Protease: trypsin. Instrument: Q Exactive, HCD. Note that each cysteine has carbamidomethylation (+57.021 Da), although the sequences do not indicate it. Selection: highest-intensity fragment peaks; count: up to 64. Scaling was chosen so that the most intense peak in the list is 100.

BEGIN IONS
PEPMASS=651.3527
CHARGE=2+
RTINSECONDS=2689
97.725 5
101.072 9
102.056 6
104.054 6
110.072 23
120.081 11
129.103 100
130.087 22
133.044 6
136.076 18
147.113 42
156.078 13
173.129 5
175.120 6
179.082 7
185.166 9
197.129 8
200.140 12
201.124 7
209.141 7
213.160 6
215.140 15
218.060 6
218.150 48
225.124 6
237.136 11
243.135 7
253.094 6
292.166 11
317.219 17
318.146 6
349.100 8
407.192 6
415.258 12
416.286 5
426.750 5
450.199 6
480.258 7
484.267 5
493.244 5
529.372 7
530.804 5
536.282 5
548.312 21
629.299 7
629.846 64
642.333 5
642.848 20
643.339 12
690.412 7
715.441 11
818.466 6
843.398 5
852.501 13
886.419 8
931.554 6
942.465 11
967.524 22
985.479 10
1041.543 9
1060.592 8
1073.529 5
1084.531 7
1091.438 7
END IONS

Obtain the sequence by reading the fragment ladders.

The precursor at m/z 651.3527, charge 2+, has a neutral mass of 1300.691 Da.

The y ladder begins at 19.018 (water plus a proton) and is read from the C-terminus:
y1 147.113: +128.095 = K
y2 218.150: +71.037 = A
y3 317.219: +99.069 = V
y4 416.286: +99.067 = V
y5 529.372: +113.086 = L/I
y(n) 715.441: +186.069 = possibly W, or A + D, or E + G (order not shown)
y(n) 852.501: +137.060 = H
y(n) 967.524: +115.023 = D
Subtract the last y ion from the whole peptide (MH+): 334.17 = a gap that this step does not resolve

b series, N-terminal end first, starting from the mass of a proton (1.007):
b(n) 450.199: +449.192 = a gap that this step does not resolve
b(n) 886.419: +436.220 = a gap that this step does not resolve
b(n) 985.479: +99.060 = V
b(n) 1084.531: +99.052 = V
Last b -> MH+ - H2O (whole peptide): 199.16 = a gap that this step does not resolve

Together the steps give <334.17>DH<186.069>LVVAK, with each open stretch written as its mass. Read L as L or I.

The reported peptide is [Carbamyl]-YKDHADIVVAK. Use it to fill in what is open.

334.17 = [Carbamyl]-YK (calculated 334.164)
186.069 = AD (calculated 186.064)
Calculated mass 1300.678 Da; observed 1300.691 Da.

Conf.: 0.90
Fragment annotation:
y(1)-18 129.103
y(2) 218.150
y(1) 147.113
imm H 110.072
y(1)-17 130.087
y(9) 967.524
y(10)^2 548.312
imm Y 136.076
y(3) 317.219
y(8) 852.501
y(2)-18 200.140
y(7) 715.441
b(8) 985.479
b(7) 886.419
y(5) 529.372
a(1) 179.082
y(2)-17 201.124
b(9) 1084.531
b(3) 450.199
b(2)-17 318.146
y(9)^2 484.267
b(8)^2 493.244
y(4) 416.286
y(8)^2 426.750
precursor-18^2 642.333